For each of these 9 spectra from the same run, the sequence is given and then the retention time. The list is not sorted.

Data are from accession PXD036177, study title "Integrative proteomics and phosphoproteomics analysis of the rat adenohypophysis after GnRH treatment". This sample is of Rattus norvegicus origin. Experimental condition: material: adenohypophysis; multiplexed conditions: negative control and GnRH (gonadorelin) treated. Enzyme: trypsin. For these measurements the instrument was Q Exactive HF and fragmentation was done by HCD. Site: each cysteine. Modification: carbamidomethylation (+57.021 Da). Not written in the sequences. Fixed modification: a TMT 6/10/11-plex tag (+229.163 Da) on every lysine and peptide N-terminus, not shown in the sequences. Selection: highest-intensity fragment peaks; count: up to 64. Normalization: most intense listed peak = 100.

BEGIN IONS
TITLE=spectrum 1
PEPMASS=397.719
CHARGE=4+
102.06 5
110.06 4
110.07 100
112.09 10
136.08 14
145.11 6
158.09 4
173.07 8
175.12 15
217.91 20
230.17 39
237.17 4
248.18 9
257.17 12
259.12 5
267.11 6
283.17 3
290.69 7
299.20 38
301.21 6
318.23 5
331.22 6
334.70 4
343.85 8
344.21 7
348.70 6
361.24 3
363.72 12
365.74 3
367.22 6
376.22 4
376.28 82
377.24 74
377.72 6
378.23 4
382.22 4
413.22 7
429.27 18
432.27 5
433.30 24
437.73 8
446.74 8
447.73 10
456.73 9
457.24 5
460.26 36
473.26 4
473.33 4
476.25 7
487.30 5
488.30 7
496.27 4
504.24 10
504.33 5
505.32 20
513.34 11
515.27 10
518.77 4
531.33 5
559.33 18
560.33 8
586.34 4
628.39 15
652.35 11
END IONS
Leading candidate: TEVHESYHK (prob. 99%)
Annotation: 102.06 is imm. E, 110.07 is imm. H, 136.08 is imm. Y, 230.17 is cleaved tag, 257.17 is y2^2+, 267.11 is HE internal, 331.22 is b1, 343.85 is y6^3+, 348.70 is b4^2+, 376.28 is y1, 382.22 is y4^2+, 413.22 is b5^2+, 432.27 is a2, 437.73 is y5-H2O^2+, 446.74 is y5^2+, 447.73 is b6-H2O^2+, 456.73 is b6^2+, 460.26 is b2, 513.34 is y2, 515.27 is y6^2+, 531.33 is a3, 559.33 is b3
RT (min): 13.1

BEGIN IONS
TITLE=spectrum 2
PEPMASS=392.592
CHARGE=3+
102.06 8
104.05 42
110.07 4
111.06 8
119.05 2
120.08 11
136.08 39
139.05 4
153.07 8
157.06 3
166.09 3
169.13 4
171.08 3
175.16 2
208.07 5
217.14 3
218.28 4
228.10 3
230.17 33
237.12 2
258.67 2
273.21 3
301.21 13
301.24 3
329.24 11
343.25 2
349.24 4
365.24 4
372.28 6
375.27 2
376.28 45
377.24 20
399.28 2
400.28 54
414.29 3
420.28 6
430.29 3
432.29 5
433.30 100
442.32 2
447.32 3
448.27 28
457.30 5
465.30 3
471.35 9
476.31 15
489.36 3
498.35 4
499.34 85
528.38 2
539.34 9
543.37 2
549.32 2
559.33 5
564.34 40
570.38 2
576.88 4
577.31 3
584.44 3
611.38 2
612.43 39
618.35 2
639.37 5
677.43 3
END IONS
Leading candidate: AVVLMGK (prob. 99%)
Annotation: 104.05 is imm. M, 230.17 is cleaved tag, 273.21 is a1, 301.21 is b1, 372.28 is a2, 376.28 is y1, 400.28 is b2, 433.30 is y2, 471.35 is a3, 499.34 is b3, 564.34 is y3, 584.44 is a4, 612.43 is b4, 677.43 is y4
RT (min): 37.9

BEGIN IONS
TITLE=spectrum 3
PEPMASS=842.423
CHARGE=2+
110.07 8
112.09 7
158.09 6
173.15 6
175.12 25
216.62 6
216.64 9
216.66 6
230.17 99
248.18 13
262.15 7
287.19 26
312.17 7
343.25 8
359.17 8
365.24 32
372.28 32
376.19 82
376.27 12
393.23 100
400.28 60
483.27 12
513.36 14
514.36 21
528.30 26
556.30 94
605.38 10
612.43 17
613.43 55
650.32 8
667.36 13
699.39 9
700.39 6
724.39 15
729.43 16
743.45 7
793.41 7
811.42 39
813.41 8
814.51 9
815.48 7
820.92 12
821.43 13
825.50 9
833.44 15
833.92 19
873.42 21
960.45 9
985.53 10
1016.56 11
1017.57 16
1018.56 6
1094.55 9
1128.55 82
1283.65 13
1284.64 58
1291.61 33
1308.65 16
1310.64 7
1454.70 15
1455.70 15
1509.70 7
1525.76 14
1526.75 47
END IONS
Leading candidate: YYPASPWVDNSR (prob. 99%)
Annotation: 112.09 is imm. R-NH3, 158.09 is y1-NH3, 175.12 is y1, 230.17 is cleaved tag, 262.15 is y2, 359.17 is y3-NH3, 365.24 is a1, 376.19 is y3, 393.23 is b1, 528.30 is a2, 556.30 is b2, 724.39 is b4, 793.41 is b5-H2O, 811.42 is b5, 873.42 is y7, 960.45 is y8, 1094.55 is b7, 1128.55 is y10, 1291.61 is y11, 1308.65 is b9
RT (min): 38.2

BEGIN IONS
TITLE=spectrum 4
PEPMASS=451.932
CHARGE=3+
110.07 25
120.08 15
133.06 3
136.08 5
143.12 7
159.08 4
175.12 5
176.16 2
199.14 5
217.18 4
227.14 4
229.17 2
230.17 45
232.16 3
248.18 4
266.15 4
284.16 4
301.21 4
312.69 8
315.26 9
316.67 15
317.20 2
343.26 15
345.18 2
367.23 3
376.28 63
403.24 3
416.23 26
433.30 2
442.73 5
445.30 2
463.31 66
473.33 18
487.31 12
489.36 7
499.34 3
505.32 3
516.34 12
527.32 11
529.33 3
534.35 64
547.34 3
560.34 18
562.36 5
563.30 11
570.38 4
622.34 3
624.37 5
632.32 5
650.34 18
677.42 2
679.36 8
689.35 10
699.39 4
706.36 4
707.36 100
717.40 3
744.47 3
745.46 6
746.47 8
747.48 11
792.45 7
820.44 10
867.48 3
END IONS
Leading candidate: ADFSGIASK (prob. 99%)
Annotation: 120.08 is imm. F, 159.08 is AS internal, 230.17 is cleaved tag, 232.16 is y2^2+, 301.21 is b1, 376.28 is y1, 416.23 is b2, 445.30 is y2-H2O, 463.31 is y2, 516.34 is y3-H2O, 534.35 is y3, 563.30 is b3, 622.34 is a4, 632.32 is b4-H2O, 650.34 is b4, 679.36 is a5, 689.35 is b5-H2O, 707.36 is b5, 792.45 is a6, 820.44 is b6
RT (min): 34.7

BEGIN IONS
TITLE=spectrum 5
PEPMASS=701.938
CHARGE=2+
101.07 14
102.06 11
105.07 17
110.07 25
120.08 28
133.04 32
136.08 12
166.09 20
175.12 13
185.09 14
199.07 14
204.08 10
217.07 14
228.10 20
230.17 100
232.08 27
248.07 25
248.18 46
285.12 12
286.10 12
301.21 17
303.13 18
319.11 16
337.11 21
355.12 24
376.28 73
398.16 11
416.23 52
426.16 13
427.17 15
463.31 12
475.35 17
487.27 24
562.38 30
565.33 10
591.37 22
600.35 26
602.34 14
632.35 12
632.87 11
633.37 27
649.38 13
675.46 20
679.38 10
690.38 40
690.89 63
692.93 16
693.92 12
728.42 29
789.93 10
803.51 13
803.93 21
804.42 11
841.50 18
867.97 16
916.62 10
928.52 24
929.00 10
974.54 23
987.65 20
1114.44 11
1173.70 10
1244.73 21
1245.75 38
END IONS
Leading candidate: ADALQLSVK (prob. 99%)
Annotation: 101.07 is imm. Q, 230.17 is cleaved tag, 301.21 is b1, 376.28 is y1, 416.23 is b2, 475.35 is y2, 487.27 is b3, 562.38 is y3, 600.35 is b4, 675.46 is y4, 692.93 is precursor-H2O^2+, 728.42 is b5, 803.51 is y5, 841.50 is b6, 916.62 is y6, 928.52 is b7, 987.65 is y7
RT (min): 39.3

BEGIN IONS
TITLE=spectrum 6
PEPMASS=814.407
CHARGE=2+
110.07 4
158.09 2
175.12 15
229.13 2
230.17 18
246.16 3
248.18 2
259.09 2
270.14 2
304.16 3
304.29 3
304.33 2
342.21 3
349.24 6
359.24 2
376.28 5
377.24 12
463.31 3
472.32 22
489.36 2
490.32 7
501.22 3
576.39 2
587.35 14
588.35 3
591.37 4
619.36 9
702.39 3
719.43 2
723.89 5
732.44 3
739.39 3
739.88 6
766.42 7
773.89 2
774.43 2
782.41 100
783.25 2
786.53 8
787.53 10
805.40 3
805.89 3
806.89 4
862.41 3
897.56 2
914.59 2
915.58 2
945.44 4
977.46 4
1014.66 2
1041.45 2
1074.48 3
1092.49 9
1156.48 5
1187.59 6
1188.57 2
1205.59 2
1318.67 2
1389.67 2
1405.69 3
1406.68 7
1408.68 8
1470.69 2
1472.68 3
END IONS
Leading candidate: FLEM[Oxidation]CDDLLAR (prob. 99%)
Annotation: 158.09 is y1-NH3, 175.12 is y1, 229.13 is y2-NH3, 230.17 is cleaved tag, 246.16 is y2, 342.21 is y3-NH3, 349.24 is a1, 359.24 is y3, 377.24 is b1, 472.32 is y4, 490.32 is b2, 587.35 is y5, 591.37 is a3, 619.36 is b3, 702.39 is y6, 782.41 is precursor-CH4SO^2+, 805.40 is precursor-H2O^2+, 805.89 is precursor-NH3^2+, 862.41 is y7, 945.44 is y8-CH4SO, 977.46 is b6-CH4SO, 1041.45 is b6, 1092.49 is b7-CH4SO, 1156.48 is b7
RT (min): 45.9

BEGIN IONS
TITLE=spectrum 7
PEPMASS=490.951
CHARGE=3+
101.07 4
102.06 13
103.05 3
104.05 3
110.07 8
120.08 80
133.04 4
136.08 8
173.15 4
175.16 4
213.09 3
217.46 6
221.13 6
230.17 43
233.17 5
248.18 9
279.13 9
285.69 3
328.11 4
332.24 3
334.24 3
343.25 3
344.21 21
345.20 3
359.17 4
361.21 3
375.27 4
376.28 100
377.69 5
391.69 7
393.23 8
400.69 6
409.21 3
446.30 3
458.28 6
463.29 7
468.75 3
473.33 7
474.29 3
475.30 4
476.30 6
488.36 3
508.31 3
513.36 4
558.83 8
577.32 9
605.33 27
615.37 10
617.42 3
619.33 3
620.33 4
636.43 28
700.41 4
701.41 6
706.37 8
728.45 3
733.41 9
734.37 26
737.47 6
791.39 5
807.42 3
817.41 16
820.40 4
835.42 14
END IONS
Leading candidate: NFNETFLK (prob. 99%)
Annotation: 102.06 is imm. E, 120.08 is imm. F, 230.17 is cleaved tag, 344.21 is b1, 376.28 is y1, 463.29 is a2, 605.33 is b3, 636.43 is y3, 706.37 is a4, 734.37 is b4, 737.47 is y4, 807.42 is a5, 817.41 is b5-H2O, 835.42 is b5
RT (min): 42.9

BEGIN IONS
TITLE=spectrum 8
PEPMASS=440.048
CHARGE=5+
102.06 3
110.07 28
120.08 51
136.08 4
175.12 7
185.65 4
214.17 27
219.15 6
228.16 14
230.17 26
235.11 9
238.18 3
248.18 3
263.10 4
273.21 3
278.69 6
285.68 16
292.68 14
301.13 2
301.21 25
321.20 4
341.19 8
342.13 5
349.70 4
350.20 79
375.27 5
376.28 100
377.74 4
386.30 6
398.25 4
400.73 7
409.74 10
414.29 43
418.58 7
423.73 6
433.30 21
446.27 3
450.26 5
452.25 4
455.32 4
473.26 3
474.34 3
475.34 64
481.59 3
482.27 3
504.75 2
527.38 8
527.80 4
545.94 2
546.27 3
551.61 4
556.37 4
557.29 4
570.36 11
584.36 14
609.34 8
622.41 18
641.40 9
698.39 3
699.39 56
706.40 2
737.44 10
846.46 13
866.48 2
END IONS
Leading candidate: ALLNNSHYYHLAHGK (prob. 99%)
Annotation: 110.07 is imm. H, 136.08 is imm. Y, 230.17 is cleaved tag, 273.21 is a1, 285.68 is y3^2+, 301.21 is b1, 321.20 is y4^2+, 376.28 is y1, 377.74 is y5^2+, 386.30 is a2, 414.29 is b2, 433.30 is y2, 446.27 is y6^2+, 452.25 is y9^3+, 527.38 is b3, 527.80 is y7^2+, 557.29 is y12^3+, 570.36 is y3, 609.34 is y8^2+
RT (min): 26.3

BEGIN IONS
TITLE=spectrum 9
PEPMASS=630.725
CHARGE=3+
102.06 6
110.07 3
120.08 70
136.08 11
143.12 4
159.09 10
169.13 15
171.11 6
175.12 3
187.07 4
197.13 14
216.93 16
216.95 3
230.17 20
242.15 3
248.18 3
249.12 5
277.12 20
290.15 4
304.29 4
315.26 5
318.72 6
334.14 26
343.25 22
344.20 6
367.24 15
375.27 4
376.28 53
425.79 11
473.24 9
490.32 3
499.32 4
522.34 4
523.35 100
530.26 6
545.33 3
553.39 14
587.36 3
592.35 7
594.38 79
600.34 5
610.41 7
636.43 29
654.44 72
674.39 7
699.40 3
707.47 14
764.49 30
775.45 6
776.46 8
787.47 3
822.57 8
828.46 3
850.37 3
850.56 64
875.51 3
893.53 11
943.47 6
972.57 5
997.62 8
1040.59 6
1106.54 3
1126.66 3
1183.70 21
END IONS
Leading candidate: LPLTPVFEGLAFK (prob. 99%)
Annotation: 102.06 is imm. E, 120.08 is imm. F, 143.12 is GL-CO internal, 169.13 is PV-CO internal, 171.11 is GL internal, 187.07 is EG internal, 197.13 is PV internal, 230.17 is cleaved tag, 242.15 is GLA internal, 249.12 is FE-CO internal, 277.12 is FE internal, 315.26 is a1, 334.14 is FEG internal, 343.25 is b1, 344.20 is PVF internal, 376.28 is y1, 473.24 is PVFE internal, 523.35 is y2, 530.26 is PVFEG internal, 553.39 is b3, 594.38 is y3, 636.43 is b4-H2O, 654.44 is b4, 707.47 is y4, 764.49 is y5, 822.57 is a6, 850.56 is b6, 875.51 is y6-H2O, 893.53 is y6, 997.62 is b7, 1040.59 is y7, 1126.66 is b8, 1183.70 is b9
RT (min): 56.5